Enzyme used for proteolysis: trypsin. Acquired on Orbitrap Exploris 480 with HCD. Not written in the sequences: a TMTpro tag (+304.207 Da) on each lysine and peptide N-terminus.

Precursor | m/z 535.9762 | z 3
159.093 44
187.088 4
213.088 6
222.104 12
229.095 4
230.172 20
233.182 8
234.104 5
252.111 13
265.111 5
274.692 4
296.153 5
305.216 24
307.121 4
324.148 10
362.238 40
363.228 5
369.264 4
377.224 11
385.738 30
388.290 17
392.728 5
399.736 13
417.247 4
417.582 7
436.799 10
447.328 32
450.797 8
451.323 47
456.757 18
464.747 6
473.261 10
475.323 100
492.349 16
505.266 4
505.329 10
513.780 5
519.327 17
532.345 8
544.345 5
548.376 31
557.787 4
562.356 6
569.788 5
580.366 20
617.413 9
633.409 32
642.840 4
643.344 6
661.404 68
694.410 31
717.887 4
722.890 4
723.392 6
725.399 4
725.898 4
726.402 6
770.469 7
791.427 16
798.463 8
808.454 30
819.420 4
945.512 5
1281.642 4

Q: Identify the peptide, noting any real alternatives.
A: GIWHNNEK
Confidence in the match: very high

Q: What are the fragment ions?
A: 451.323 [y1]; 580.366 [y2]; 694.410 [y3]; 808.454 [y4]; 945.512 [y5]; 473.261 [y5++]; 362.238 [b1]; 475.323 [b2]; 661.404 [b3]; 798.463 [b4]; 399.736 [b4++]; 456.757 [b5++]; 513.780 [b6++]; 562.356 [y2-H2O]; 791.427 [y4-NH3]; 464.747 [y5-NH3++]; 557.787 [y6-NH3++]; 505.266 [b6-NH3++]; 569.788 [b7-NH3++]; 447.328 [a2]; 633.409 [a3]; 770.469 [a4]; 229.095 [int NN]; 252.111 [int HN]; 296.153 [int WH-CO]; 324.148 [int WH]; 159.093 [immonium W]; 305.216 [cleaved tag]

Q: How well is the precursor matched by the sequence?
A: The calculated m/z equals 535.9713; accordingly, the error equals +9.2 ppm.